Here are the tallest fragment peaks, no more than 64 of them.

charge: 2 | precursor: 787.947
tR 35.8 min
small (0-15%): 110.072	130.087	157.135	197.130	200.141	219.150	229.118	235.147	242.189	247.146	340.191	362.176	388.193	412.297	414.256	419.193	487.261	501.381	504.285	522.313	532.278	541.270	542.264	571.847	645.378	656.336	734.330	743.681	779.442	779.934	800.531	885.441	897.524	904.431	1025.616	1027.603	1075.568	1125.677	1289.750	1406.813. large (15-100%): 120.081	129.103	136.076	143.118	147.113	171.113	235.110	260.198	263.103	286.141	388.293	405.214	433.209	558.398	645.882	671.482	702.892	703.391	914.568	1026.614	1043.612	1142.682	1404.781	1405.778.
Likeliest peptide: GIDFVENELGLKLK
Match confidence: 50%
Other candidates: GIDFVENELGLKIK (prob. 50%)
I/L variants: identical fragment masses.
Matched peaks for the first candidate:
1043.612,y(9)
286.141,b(3)
143.118,a(2)
129.103,y(1)-H2O
1142.682,y(10)
914.568,y(8)
120.081,immonium F
405.214,a(4)
171.113,b(2)
558.398,y(5)
388.293,y(3)
433.209,b(4)
235.110,int. DF-CO
147.113,y(1)
1405.778,y(12)+i
671.482,y(6)
1404.781,y(12)
260.198,y(2)
703.391,y(12)²⁺+i
702.892,y(12)²⁺
263.103,int. DF
645.882,y(11)²⁺+i
1289.750,y(11)
645.378,y(11)²⁺
504.285,a(5)
800.531,y(7)
247.146,int. FV
219.150,int. FV-CO
532.278,b(5)
571.847,y(10)²⁺
130.087,y(1)-NH3
229.118,int. ID
242.189,y(2)-H2O
501.381,y(4)
522.313,y(9)²⁺

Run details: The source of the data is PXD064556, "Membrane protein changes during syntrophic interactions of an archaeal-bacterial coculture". The study covers Nitratidesulfovibrio vulgaris str. Hildenborough and Methanococcus maripaludis S2. The sample: treatment: monoculture; material: whole cells; medium: CCMA medium, anaerobic, 37 °C; time: stationary phase. Peptides were generated by digestion with trypsin. The mass spectrometer used was Orbitrap Exploris 480, with HCD as the fragmentation method.